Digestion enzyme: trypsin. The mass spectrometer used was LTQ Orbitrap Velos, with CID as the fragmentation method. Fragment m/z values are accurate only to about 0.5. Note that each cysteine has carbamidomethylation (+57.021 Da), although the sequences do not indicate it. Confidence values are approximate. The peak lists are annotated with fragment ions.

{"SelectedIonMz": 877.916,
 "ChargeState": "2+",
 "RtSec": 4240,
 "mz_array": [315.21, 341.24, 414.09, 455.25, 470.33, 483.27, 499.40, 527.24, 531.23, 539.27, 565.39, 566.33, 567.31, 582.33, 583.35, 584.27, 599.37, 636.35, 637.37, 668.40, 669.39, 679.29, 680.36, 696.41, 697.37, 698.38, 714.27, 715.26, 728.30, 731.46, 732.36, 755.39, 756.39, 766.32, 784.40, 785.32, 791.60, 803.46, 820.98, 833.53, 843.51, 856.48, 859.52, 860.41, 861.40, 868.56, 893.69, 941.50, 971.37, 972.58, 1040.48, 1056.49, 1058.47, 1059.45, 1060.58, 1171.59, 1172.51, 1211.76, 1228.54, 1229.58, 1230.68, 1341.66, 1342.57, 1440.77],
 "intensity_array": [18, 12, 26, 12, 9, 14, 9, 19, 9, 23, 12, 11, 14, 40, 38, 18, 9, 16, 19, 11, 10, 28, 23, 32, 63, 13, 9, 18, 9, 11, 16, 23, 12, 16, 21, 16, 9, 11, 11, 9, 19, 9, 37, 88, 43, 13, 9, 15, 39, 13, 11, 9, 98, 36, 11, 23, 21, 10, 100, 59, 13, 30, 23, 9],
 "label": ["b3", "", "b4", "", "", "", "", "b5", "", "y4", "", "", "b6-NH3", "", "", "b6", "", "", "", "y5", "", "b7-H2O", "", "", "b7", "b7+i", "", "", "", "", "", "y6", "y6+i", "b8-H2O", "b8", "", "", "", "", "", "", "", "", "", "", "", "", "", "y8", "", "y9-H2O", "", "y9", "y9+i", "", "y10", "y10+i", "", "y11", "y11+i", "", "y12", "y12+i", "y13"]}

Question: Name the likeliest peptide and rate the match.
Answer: DAQVLGLSTDSEFVHH
P(correct): 99%
Not ruled out: n/a

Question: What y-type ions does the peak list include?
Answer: y4, y5, y6, y8, y9, y10, y11, y12 and y13.

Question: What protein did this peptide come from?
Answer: Alkyl hydroperoxide reductase C (ahpC, Q1DC07), residues 69 to 84.

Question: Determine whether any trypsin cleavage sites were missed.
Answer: No site was missed.

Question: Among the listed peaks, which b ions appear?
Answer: b3, b4, b5, b6, b7 and b8.